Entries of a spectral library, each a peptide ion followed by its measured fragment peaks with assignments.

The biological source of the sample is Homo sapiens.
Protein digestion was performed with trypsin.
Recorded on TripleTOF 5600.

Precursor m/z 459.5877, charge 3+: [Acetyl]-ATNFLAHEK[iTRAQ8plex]
<110.071, 100> Imm-H
<129.066, 14>
<130.065, 5>
<136.087, 8>
<138.065, 6>
<139.086, 5>
<141.096, 10>
<143.102, 11>
<144.082, 4>
<145.104, 14>
<147.109, 9>
<153.108, 4>
<155.082, 4>
<158.092, 4>
<163.109, 4>
<166.061, 7>
<169.096, 6>
<170.094, 5>
<171.076, 8>
<172.074, 8>
<175.085, 5>
<181.063, 7>
<181.108, 18>
<188.105, 4>
<188.146, 4>
<192.075, 14>
<194.093, 4>
<197.092, 16> b2-H2O
<198.088, 12>
<199.072, 10>
<201.182, 57>
<203.184, 17>
<205.191, 10>
<209.102, 51>
<215.104, 10> b2
<216.099, 50>
<217.098, 6>
<219.193, 26>
<221.103, 5>
<221.192, 6>
<223.200, 4>
<233.165, 16>
<234.123, 24>
<239.114, 7>
<240.131, 5>
<245.092, 10>
<249.099, 8>
<261.162, 8>
<262.120, 9>
<266.114, 21>
<267.111, 20>
<283.140, 8>
<284.125, 6>
<285.124, 6>
<300.134, 6>
<305.214, 12> tag ion
<311.137, 27> b3-H2O
<312.129, 7>
<318.146, 14>
<322.187, 7> int LAH
<328.132, 9>
<329.148, 6> b3
<330.184, 6>
<338.149, 10> int AHE
<344.164, 4>
<345.155, 6> int TNF-H2O
<358.178, 5>
<363.166, 9> int TNF
<375.201, 10> int NFL
<413.181, 16>
<413.218, 9>
<430.210, 5>
<431.225, 14>
<441.215, 7>
<450.318, 4>
<451.318, 69> y1
<451.777, 4>
<469.257, 5> int FLAH
<476.216, 6> b4
<484.250, 5>
<499.236, 4>
<526.267, 13>
<538.276, 4>
<554.269, 4>
<555.306, 5>
<562.347, 21> y2-H2O
<570.271, 5>
<571.292, 5> b5-H2O
<579.348, 4>
<580.358, 71> y2
<581.834, 8> y7++
<681.396, 5>
<717.418, 21>
<717.421, 42> y3
<753.412, 6>
<788.454, 19> y4
<788.460, 25>
<1048.607, 14> y6
<1145.626, 7> y7-NH3
<1341.714, 5>
Estimated probability: 99%

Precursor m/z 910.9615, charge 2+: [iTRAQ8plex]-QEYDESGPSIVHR
<110.074, 3> Imm-H
<141.102, 2>
<143.102, 1>
<145.109, 2>
<147.109, 2>
<175.122, 7> y1
<201.183, 3>
<203.184, 3>
<219.191, 2>
<221.196, 2>
<233.094, 1>
<252.151, 2>
<295.145, 2>
<305.203, 2>
<312.183, 2> y2
<404.164, 1>
<405.276, 1> a1
<411.251, 4> y3
<432.262, 1>
<433.269, 11> b1
<534.328, 1> a2
<562.304, 3> b2
<708.430, 1>
<725.368, 1> b3
<725.420, 1>
<765.458, 2>
<840.399, 5> b4
<852.473, 5> y8
<963.501, 1> y9-H2O
<981.507, 7> y9
<982.539, 4>
<1096.555, 2> y10
<1259.598, 3> y11
<1259.684, 1>
<1388.616, 4>
<1388.691, 1>
<1498.701, 2>
<1516.700, 8>
<1517.744, 3>
<1802.880, 2>
<1820.909, 100> precursor
Estimated probability: 99%

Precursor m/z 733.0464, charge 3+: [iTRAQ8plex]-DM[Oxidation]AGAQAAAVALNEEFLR
<129.067, 9> int AG
<141.102, 9>
<143.105, 16>
<147.110, 6>
<171.111, 6>
<175.120, 28> y1
<201.185, 15>
<219.189, 11>
<227.105, 6>
<259.094, 6> int EE
<271.179, 10> y2-NH3
<297.157, 11>
<316.170, 6>
<337.116, 6>
<383.690, 29>
<384.186, 12>
<391.049, 11>
<393.044, 19>
<395.046, 7>
<420.240, 17> b1
<435.270, 15> y3
<451.321, 16>
<483.737, 4>
<518.745, 18>
<519.273, 7>
<531.281, 6>
<564.303, 8> y4
<567.280, 17> b2
<631.336, 12> b4-CH4SO
<632.312, 5>
<637.355, 7>
<638.303, 14> b3
<695.335, 56> b4
<697.325, 7>
<704.316, 5>
<766.383, 13> b5
<767.365, 6>
<783.397, 10>
<790.372, 6> y6-NH3
<802.442, 7>
<807.405, 29> y6
<808.367, 9>
<894.420, 25>
<894.438, 8> b6
<920.485, 24> y7
<921.450, 5>
<965.468, 100> b7
<965.477, 9>
<991.526, 62> y8
<992.504, 18>
<992.579, 6>
<1036.488, 5> b8
<1090.603, 22> y9
<1107.523, 18>
<1107.532, 7> b9
<1156.533, 3>
<1161.639, 9> y10
<1161.718, 3>
<1162.564, 4>
<1162.664, 10>
<1189.649, 4>
<1232.640, 9> y11
<1234.661, 5>
<1237.685, 3>
<1303.720, 4> y12
<1488.789, 1>
<1539.856, 1>
<1563.463, 1>
<1565.844, 2>
Estimated probability: 99%